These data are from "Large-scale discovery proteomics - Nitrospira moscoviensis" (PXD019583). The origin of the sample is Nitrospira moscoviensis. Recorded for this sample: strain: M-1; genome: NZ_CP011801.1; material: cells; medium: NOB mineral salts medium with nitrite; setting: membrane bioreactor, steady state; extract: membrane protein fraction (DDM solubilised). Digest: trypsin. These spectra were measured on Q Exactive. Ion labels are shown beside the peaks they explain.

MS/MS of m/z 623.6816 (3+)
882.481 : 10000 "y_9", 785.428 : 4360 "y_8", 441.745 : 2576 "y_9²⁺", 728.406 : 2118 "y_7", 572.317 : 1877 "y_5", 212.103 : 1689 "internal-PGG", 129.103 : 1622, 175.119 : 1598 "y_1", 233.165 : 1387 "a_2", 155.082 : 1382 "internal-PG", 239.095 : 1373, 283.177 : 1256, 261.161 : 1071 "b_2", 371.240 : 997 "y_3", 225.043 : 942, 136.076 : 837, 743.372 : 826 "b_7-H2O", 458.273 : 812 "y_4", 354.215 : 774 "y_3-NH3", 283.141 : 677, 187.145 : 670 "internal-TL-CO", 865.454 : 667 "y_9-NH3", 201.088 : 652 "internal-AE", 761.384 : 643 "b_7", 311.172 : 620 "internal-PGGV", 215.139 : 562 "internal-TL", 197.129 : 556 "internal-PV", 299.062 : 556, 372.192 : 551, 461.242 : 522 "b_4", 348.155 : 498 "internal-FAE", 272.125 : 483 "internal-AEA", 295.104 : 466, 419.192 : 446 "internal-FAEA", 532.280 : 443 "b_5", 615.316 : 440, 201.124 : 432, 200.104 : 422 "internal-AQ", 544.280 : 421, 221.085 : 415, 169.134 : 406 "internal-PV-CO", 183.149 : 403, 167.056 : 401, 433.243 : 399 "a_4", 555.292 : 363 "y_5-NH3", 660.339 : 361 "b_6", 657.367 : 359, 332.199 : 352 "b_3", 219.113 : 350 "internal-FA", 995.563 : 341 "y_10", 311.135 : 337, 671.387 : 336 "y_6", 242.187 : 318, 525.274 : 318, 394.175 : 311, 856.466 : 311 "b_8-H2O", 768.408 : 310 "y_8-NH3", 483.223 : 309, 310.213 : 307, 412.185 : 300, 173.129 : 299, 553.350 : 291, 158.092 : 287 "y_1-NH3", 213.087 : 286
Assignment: LFAEAQTLIPGGVNSPVR (prob. 99%)
Modified residues: none
Calculated mass: 1868.0156 Da
Bond coverage: 15 of 17
Observed mass: 1868.023 Da
Order not fixed by the main ion series: L1-F2, P16-V17